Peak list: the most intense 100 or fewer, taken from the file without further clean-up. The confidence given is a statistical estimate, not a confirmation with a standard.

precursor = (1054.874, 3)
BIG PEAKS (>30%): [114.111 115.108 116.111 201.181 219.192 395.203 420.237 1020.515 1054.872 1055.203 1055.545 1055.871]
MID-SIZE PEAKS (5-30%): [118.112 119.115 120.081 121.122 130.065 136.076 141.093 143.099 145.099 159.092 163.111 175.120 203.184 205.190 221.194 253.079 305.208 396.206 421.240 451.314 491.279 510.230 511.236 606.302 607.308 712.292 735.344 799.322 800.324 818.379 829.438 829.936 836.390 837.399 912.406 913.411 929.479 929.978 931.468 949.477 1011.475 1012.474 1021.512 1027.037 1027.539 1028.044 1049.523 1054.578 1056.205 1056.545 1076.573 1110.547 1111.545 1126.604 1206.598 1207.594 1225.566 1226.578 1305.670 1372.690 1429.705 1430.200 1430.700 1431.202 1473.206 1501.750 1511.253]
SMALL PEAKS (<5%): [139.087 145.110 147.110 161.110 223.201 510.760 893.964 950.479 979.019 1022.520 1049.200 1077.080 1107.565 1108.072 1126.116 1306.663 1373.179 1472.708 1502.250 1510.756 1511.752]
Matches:
- (+304.21)-DADETIAWVAEK(+304.21)DVVLSSDDYGR (99%)
Mods: an iTRAQ 8-plex tag on the N-terminus and an iTRAQ 8-plex tag on K12
Formula: C124[13C]14H216N34[15N]2O48
Intensity explained: 74%
From protein: Spectrin alpha chain (C7M84_018870, A0A3R7LUE4)
Position in protein: 267-289
Organism: Penaeus vannamei
Precursor neutral mass: 3161.600 Da
Interpreted peaks:
* 1055.545 = precursor(3+) M+2
* 1055.203 = precursor(3+) M+1
* 115.108 = reporter ion
* 116.111 = reporter ion
* 114.111 = reporter ion
* 1054.872 = precursor(3+)
* 395.203 = y3
* 420.237 = b1
* 1055.871 = precursor(3+) M+3
* 1020.515 = b7
* 159.092 = imm W
* 606.302 = b3
* 510.230 = y4
* 121.122 = reporter ion
* 912.406 = y8
* 799.322 = y7
* 836.390 = b5
* 118.112 = reporter ion
* 1110.547 = y10
* 949.477 = b6
* 1011.475 = y9
* 1021.512 = b7 M+1
* 119.115 = reporter ion
* 1027.037 = b13(2+)
* 1225.566 = y11
* 1027.539 = b13(2+) M+1
* 175.120 = y1
* 491.279 = b2
* 396.206 = y3 M+1
* 735.344 = b4
* 1111.545 = y10 M+1
* 1206.598 = b8
* 929.479 = y14(2+)
* 913.411 = y8 M+1
* 1012.474 = y9 M+1
* 136.076 = imm Y
* 1305.670 = b9
* 929.978 = y14(2+) M+1
* 511.236 = y4 M+1
* 829.438 = y12(2+)
* 818.379 = b5-H2O
* 800.324 = y7 M+1
* 712.292 = y6
* 1226.578 = y11 M+1
* 837.399 = b5 M+1
* 1207.594 = b8 M+1
* 1028.044 = b13(2+) M+2
* 829.936 = y12(2+) M+1
* 931.468 = b6-H2O
* 421.240 = b1 M+1
* 1076.573 = b14(2+)
* 607.308 = b3 M+1
* 1126.116 = b15(2+)
* 1077.080 = b14(2+) M+1
* 1306.663 = b9 M+1
* 950.479 = b6 M+1
* 1108.072 = y17(2+) M+1
* 1022.520 = b7 M+2
* 893.964 = y13(2+)
* 1107.565 = y17(2+)
* 979.019 = y15(2+)

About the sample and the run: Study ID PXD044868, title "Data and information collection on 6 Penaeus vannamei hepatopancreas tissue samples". Sample organism: Penaeus vannamei. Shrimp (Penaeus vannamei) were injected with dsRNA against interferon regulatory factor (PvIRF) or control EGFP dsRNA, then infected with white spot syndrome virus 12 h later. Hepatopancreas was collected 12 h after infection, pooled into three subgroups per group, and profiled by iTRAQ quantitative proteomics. Sample details: material: hepatopancreas; treatment: white spot syndrome virus infection; time: 12 h post infection. Digestion enzyme: trypsin. Acquired on Q Exactive HF.